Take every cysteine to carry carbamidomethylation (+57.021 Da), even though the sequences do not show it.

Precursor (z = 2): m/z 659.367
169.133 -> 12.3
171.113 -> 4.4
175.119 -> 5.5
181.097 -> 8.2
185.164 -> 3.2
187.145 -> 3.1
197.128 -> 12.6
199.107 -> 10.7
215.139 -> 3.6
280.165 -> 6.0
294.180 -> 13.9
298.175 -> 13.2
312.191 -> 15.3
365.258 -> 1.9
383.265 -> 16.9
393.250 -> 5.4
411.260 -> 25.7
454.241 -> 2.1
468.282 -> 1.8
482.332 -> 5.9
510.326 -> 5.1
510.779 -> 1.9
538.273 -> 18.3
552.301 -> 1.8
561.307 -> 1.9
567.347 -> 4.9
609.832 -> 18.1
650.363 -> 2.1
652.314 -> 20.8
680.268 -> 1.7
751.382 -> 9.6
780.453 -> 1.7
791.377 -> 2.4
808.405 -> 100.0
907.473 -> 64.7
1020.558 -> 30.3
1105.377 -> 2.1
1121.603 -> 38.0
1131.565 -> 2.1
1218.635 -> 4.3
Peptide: VPTLVGVNPHER - very strong, 99%
Modified residues: none; Formula: C58H96N18O17; Monoisotopic mass: 1316.7201 Da; Intensity explained: 97%; Cleavages seen: 9 of 11; Protein's organism: Sordaria macrospora; Order taken from the database: P9-E11
Explained peaks:
169.133 a2
171.113 internal PT-CO
175.119 y1
181.097 internal PT-H2O
187.145 internal TL-CO
197.128 b2
199.107 internal PT
215.139 internal TL
280.165 b3-H2O
294.180 internal PTL-H2O
298.175 b3
312.191 internal PTL
383.265 a4
393.250 b4-H2O
411.260 b4
454.241 y8++
468.282 internal PTLVG
482.332 a5
510.326 b5
510.779 y9++
538.273 y4
552.301 y10-H2O++
561.307 y10++
567.347 b6
609.832 y11++
650.363 precursor-H2O++
652.314 y5
751.382 y6
780.453 b8
791.377 y7-NH3
808.405 y7
907.473 y8
1020.558 y9
1121.603 y10

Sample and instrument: The sample under study is from Sordaria macrospora. Conditions of this sample: strain: R19027 (wild type); genotype: wild type; genome: PRJNA391581; material: mycelium; time: 7 days; medium: BMM liquid medium; method: trypsin digestion, pH 8. Protein cleavage by trypsin.